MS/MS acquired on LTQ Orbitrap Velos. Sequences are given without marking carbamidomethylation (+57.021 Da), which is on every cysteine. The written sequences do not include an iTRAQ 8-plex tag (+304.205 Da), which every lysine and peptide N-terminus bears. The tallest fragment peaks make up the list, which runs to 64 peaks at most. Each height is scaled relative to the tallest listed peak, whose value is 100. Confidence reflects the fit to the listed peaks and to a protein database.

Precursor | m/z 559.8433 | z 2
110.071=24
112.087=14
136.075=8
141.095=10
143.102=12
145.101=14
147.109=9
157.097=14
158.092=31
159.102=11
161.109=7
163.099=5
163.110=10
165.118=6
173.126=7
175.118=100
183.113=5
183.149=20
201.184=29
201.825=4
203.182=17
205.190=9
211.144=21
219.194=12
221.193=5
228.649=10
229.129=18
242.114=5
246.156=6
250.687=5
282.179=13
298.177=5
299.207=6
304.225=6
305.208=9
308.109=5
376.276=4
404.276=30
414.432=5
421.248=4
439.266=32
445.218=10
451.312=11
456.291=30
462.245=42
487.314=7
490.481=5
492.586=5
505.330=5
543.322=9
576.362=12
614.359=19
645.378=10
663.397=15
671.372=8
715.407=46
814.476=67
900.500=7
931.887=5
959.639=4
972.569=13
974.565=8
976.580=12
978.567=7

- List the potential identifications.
  VTASPLAR (high)

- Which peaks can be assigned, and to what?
  175.118 = y1, 246.156 = y2, 456.291 = y4, 228.649 = y4++, 543.322 = y5, 614.359 = y6, 715.407 = y7, 404.276 = b1, 505.330 = b2, 576.362 = b3, 663.397 = b4, 158.092 = y1-NH3, 229.129 = y2-NH3, 439.266 = y4-NH3, 487.314 = b2-H2O, 645.378 = b4-H2O, 183.149 = internal-PL-CO, 211.144 = internal-PL, 282.179 = internal-PLA, 298.177 = internal-SPL, 112.087 = immonium R-NH3, 305.208 = intact tag

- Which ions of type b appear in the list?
  b1, b2, b3 and b4.